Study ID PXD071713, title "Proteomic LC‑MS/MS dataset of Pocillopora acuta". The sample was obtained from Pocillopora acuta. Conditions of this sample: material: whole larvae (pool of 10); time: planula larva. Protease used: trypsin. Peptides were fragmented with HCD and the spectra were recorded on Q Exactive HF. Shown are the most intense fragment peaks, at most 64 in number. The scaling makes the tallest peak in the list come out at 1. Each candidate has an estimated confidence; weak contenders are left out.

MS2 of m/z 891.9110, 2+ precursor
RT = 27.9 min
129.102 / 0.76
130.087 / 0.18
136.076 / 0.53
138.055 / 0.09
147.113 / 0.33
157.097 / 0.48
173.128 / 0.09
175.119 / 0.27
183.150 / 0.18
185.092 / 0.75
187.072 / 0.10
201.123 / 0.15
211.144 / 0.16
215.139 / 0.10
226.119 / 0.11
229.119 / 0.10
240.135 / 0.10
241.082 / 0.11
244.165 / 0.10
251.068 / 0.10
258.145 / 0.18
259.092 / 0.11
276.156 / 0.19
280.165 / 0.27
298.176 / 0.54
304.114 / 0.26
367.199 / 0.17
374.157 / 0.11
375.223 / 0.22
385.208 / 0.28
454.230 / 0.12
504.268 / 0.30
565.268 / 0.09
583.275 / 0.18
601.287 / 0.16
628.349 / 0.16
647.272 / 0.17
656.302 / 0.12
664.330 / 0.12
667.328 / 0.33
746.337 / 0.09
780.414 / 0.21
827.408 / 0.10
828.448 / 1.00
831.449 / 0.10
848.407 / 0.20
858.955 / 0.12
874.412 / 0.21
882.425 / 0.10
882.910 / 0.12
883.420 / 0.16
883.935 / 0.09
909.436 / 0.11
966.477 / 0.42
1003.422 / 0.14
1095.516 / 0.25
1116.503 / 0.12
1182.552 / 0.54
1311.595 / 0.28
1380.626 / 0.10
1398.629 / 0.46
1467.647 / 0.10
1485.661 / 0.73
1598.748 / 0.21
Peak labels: 129.102 y1-H2O; 130.087 y1-NH3; 136.076 immonium Y; 147.113 y1; 157.097 a2; 173.128 internal LS-CO; 183.150 internal PL-CO; 185.092 b2; 187.072 internal EG; 201.123 internal LS; 211.144 internal PL; 229.119 internal EV; 258.145 y2-H2O; 276.156 y2; 280.165 b3-H2O; 298.176 b3; 304.114 internal SSE; 367.199 b4-H2O; 375.223 y3; 385.208 b4; 454.230 b5-H2O; 504.268 y4; 583.275 b6-H2O; 601.287 b6; 656.302 y11(2+); 667.328 y5; 780.414 y6; 848.407 y15(2+); 882.910 prec-H2O(2+); 883.420 prec-H2O(2+) isotope; 966.477 y8; 1003.422 b10; 1095.516 y9; 1116.503 b11; 1182.552 y10; 1311.595 y11; 1380.626 y12-H2O; 1398.629 y12; 1467.647 y13-H2O; 1485.661 y13; 1598.748 y14
Hits:
1. SPLSSESEGELYEVEK (0.90)
Molecular formula: C76H119N17O32
Calculated mass: 1781.8207 Da
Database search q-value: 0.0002
Source protein: Chromo domain-containing protein (PMEA_00028871, A0AAU9W0D4)
Observed mass: 1781.807 Da
Order taken from the database: G9-E10